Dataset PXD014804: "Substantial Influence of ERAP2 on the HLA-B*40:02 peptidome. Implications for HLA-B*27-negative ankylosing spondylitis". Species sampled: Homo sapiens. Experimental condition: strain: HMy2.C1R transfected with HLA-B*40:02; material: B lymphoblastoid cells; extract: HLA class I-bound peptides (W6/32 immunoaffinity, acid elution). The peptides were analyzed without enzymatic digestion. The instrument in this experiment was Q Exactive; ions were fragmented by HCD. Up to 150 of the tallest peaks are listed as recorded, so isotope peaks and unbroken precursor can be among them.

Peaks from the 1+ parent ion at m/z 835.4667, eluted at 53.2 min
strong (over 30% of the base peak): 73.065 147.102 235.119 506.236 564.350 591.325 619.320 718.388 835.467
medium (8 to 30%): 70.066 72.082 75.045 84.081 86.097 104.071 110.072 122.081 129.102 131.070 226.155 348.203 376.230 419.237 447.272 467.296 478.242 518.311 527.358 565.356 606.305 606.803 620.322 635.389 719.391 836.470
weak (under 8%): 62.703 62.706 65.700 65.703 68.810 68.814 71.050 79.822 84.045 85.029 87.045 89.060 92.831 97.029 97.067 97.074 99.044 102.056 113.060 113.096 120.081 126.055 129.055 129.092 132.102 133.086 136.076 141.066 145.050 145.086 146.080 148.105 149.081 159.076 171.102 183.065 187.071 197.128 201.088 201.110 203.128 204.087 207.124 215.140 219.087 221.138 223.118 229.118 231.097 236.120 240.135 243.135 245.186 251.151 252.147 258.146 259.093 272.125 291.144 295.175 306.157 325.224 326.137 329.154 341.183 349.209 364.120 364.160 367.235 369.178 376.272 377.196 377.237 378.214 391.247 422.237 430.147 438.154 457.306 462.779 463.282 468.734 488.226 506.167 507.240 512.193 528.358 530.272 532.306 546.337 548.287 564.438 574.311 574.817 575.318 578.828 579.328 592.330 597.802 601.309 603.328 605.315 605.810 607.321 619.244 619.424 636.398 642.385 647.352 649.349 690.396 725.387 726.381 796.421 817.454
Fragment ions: 619.320 = b6 | 835.467 = p | 506.236 = b5 | 591.325 = a6 | 718.388 = b7 | 564.350 = y5 | 836.470 = p iso1 | 348.203 = int PHI | 86.097 = Imm-L/I | 447.272 = int PHIV | 620.322 = b6 iso1 | 635.389 = y6 | 478.242 = a5 | 72.082 = Imm-V | 719.391 = b7 iso1 | 70.066 = Imm-P | 467.296 = y4 | 565.356 = y5 iso1 | 110.072 = Imm-H | 592.330 = a6 iso1 | 690.396 = a7 | 507.240 = b5 iso1 | 306.157 = int APH | 817.454 = p-H2O | 272.125 = b3 | 84.045 = Imm-E-H2O | 201.088 = b2 | 341.183 = a4 | 369.178 = b4 | 488.226 = b5-H2O | 102.056 = Imm-E | 601.309 = b6-H2O | 349.209 = int PHI iso1 | 636.398 = y6 iso1
ID: AEAPHIVV
P(correct): 0.99
Theoretical neutral mass: 834.4600 Da
Precursor mass error: -0.6 ppm
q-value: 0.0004
Protein match: Eukaryotic initiation factor 4A-II (EIF4A2, Q14240)
Stretches of unproven order: A1-E2